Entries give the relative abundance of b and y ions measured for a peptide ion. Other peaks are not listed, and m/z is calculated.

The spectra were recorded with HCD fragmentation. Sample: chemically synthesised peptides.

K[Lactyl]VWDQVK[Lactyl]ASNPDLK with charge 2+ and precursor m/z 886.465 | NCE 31
300.192   100 (b2)
944.505   78 (y8)
472.277   69 (y4)
744.389   67 (y7)
673.352   47 (y6)
1472.738   46 (y12)
486.271   41 (b3)
1043.573   36 (y9)
1286.659   35 (y11)
260.197   33 (y2)
729.357   26 (b5)
147.113   25 (y1)
586.320   23 (y5)
601.298   21 (b4)
1171.632   16 (y10)
828.425   12 (b6)
1028.541   5 (b7)
375.224   5 (y3)
736.873   3 (y12++)
1099.578   2 (b8)
1571.806   2 (y13)
514.774   2 (b7++)
813.412   1 (b13++)
472.756   1 (y8++)
1186.610   1 (b9)
699.357   1 (b11++)
1397.706   1 (b11)

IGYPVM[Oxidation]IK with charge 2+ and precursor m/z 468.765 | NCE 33
603.353   100 (y5)
823.438   31 (y7)
407.232   28 (y3)
302.180   27 (y5++)
147.113   21 (y1)
171.113   21 (b2)
506.301   11 (y4)
260.197   11 (y2)
766.417   10 (y6)
383.712   3 (y6++)
334.176   3 (b3)
677.333   3 (b6)

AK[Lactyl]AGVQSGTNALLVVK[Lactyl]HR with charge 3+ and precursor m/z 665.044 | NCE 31
175.119   100 (y1)
272.160   95 (b2)
611.362   59 (y4)
710.431   49 (y5)
823.515   45 (y6)
747.923   35 (y13++)
312.178   34 (y2)
343.198   29 (b3)
1007.636   27 (y8)
861.487   26 (y16++)
936.599   24 (y7)
386.203   22 (b8++)
640.378   17 (y11++)
529.267   15 (b11++)
1121.679   14 (y9)
642.351   12 (b13++)
872.447   11 (b9)
825.968   9 (y15++)
256.651   9 (y3++)
714.378   8 (b7)
585.809   8 (b12++)
1057.527   7 (b11)
1279.748   7 (y11)
1366.780   5 (y12)
771.400   5 (b8)
499.287   5 (b5)
627.346   4 (b6)
1222.727   4 (y10)
355.719   3 (y5++)
683.894   3 (y12++)
314.177   2 (b6++)
357.693   1 (b7++)

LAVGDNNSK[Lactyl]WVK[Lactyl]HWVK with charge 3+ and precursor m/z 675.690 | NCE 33
185.128   100 (b2)
147.113   92 (y1)
1054.583   72 (y7)
868.504   55 (y6)
769.436   54 (y5)
569.319   48 (y4)
871.436   47 (y13++)
920.971   46 (y14++)
432.261   32 (y3)
971.479   25 (b9)
341.218   23 (b4)
1341.731   20 (y9)
1254.699   18 (y8)
671.369   18 (y9++)
728.391   17 (y10++)
785.412   16 (y11++)
246.181   14 (y2)

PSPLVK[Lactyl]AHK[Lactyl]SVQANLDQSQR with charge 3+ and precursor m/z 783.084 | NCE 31
1082.079   100 (y18++)
931.459   59 (y8)
633.295   51 (y5)
185.092   49 (b2)
860.422   45 (y7)
1059.518   39 (y9)
977.011   33 (y16++)
175.119   30 (y1)
1033.553   25 (y17++)
746.379   24 (y6)
518.268   23 (y4)
927.477   22 (y15++)
390.210   22 (y3)
1125.595   21 (y19++)
1245.618   19 (y11)
395.229   16 (b4)
791.900   14 (y13++)
744.414   13 (b13++)
282.145   11 (b3)
708.896   10 (b12++)
1158.586   8 (y10)
1653.830   7 (y14)
1582.793   6 (y13)
466.233   5 (y8++)
694.413   4 (b6)
723.371   4 (y12++)
530.263   4 (y9++)
551.816   3 (b9++)
383.229   3 (b7++)
1102.625   3 (b9)
623.313   2 (y11++)
1445.734   2 (y12)
827.419   2 (y14++)
373.693   1 (y6++)
317.151   1 (y5++)

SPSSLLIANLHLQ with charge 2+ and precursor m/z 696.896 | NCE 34
397.219   100 (y3)
921.552   86 (y8)
808.468   73 (y7)
695.383   72 (y6)
185.092   67 (b2)
472.240   34 (b5)
272.124   34 (b3)
359.156   32 (b4)
624.346   25 (y5)
567.319   24 (b11++)
585.324   23 (b6)
1208.700   22 (y11)
1034.636   21 (y9)
260.160   19 (y2)
510.303   16 (y4)
1121.668   16 (y10)
147.076   9 (y1)
461.279   7 (y8++)
698.408   6 (b7)
653.380   6 (y12++)
996.572   5 (b10)
883.488   5 (b9)
1133.631   4 (b11)
1305.753   4 (y12)
769.445   3 (b8)

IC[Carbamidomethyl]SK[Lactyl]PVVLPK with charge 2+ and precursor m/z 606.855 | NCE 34
244.166   100 (y2)
652.439   46 (y6)
939.587   31 (y8)
357.250   22 (y3)
147.113   16 (y1)
852.555   8 (y7)
456.318   6 (y4)
274.122   3 (b2)
326.723   1 (y6++)

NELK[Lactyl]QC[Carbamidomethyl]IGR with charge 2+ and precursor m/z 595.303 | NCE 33
244.093   100 (b2)
232.140   67 (y2)
175.119   61 (y1)
357.177   40 (b3)
345.224   18 (y3)
479.737   7 (b7++)
557.293   7 (b4)
685.352   3 (b5)

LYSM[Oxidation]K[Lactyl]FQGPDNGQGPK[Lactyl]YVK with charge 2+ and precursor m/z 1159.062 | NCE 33
1331.659   100 (y12)
763.435   66 (y6)
1274.638   44 (y11)
706.413   42 (y5)
1606.786   33 (y14)
1062.558   31 (y9)
948.515   24 (y8)
409.245   22 (y3)
147.113   20 (y1)
364.187   16 (b3)
511.222   11 (b4)